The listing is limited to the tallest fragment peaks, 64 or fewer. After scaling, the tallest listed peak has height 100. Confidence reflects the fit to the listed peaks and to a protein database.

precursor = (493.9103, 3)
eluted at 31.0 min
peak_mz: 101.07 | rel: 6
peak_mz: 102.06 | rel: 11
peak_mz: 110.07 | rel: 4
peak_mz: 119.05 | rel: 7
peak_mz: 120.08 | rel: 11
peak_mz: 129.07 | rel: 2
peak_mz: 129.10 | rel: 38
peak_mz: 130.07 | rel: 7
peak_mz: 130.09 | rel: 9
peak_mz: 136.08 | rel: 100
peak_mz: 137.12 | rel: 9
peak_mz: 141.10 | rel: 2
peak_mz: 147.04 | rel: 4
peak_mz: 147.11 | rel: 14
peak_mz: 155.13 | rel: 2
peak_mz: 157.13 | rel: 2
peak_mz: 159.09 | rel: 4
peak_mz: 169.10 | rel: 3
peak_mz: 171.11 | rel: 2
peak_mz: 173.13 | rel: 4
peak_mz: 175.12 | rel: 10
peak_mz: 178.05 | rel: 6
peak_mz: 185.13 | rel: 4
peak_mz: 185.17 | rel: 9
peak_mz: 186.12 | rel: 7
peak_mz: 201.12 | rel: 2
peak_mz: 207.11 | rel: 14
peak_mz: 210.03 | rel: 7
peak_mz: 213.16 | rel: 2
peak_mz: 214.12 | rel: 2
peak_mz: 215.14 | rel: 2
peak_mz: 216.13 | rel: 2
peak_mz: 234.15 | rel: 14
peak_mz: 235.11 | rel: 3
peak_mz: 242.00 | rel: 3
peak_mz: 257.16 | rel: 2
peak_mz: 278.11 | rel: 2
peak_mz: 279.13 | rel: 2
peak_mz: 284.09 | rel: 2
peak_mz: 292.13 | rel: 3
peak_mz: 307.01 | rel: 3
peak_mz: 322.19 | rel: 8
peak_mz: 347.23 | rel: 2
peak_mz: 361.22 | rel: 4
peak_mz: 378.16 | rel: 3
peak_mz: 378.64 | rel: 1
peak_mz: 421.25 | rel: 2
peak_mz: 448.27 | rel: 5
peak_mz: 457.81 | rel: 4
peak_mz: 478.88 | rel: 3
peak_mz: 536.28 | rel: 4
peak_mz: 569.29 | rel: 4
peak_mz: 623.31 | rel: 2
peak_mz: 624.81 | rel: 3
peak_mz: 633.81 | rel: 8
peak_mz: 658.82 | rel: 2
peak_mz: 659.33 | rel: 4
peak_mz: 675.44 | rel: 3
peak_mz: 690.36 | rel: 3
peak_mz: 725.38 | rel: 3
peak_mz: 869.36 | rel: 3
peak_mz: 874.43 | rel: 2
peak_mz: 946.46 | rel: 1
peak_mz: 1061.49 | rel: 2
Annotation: 147.11 = y1, 234.15 = y2, 347.23 = y3, 448.27 = y4, 725.38 = y6, 623.31 = y11(2+), 658.82 = y12(2+), 235.11 = b2, 292.13 = b3, 129.10 = y1-18, 130.09 = y1-17, 216.13 = y2-18, 207.11 = a2, 101.07 = int. AG-28, 129.07 = int. AG, 173.13 = int. LS-28, 186.12 = int. GK, 201.12 = int. LS, 215.14 = int. TL, 257.16 = int. AGK, 278.11 = int. YN, 136.08 = imm. Y
Best hit: YAGKDGYNYTLSK
ID confidence: almost certain, 99%
Elemental formula: C67H98N16O22 | Monoisotopic mass: 1478.7042 Da | Intensity explained: 57% | From protein: Protein S100-A11 (S100A11, P31949) | Position in protein: 24-36 | Neutral mass: 1478.709 Da | Stretches of unproven order: K4-Y7, N8-Y9

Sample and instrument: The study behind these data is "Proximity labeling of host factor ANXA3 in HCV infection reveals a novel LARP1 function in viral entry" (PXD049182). Experimental condition: organism: Homo sapiens; hepatitis C virus; strain: Huh7.5; material: cell lysate streptavidin pull-down; extract: biotinylated proteins, streptavidin enrichment, in-gel trypsin digest. Enzymatic digestion was performed using trypsin. Run on Q Exactive, fragmented with HCD.